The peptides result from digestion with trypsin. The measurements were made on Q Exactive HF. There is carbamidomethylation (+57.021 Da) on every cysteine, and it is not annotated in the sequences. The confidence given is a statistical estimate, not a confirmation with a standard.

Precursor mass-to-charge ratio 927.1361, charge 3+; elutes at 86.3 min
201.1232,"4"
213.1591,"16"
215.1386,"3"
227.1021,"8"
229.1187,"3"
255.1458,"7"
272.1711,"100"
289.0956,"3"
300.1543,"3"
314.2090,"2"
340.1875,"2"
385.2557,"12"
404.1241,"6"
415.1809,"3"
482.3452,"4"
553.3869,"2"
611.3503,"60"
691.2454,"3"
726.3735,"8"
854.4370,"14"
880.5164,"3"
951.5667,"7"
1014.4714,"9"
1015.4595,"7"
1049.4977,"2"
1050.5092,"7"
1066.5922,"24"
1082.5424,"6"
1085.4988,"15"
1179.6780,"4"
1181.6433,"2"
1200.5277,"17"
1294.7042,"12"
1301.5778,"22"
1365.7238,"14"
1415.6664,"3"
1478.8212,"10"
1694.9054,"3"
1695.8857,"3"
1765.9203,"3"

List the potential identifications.
LVLRAPTEADIDAITDACQDPEIPR
Assignment confidence: secure, 99%

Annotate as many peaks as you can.
DI-CO internal at 201.1232, b2 at 213.1591, IT internal at 215.1386, PE internal at 227.1021, DI internal at 229.1187, y2-NH3 at 255.1458, y2 at 272.1711, CQ internal at 289.0956, ADI internal at 300.1543, PEI internal at 340.1875, y3 at 385.2557, CQD internal at 404.1241, ADID internal at 415.1809, b4 at 482.3452, b5 at 553.3869, y5 at 611.3503, y6 at 726.3735, y7 at 854.4370, b8 at 880.5164, b9 at 951.5667, y8 at 1014.4714, b10 at 1066.5922, y9 at 1085.4988, b11 at 1179.6780, y10 at 1200.5277, b12 at 1294.7042, y11 at 1301.5778, b13 at 1365.7238, b14 at 1478.8212, b16 at 1694.9054, b17 at 1765.9203

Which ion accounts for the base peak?
m/z 272.1711 is labelled y2, which refers to the last 2 residues (PR), charge 1+.

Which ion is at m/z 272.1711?
The ion at m/z 272.1711 is y2, corresponding to the last 2 residues (PR), charge 1+.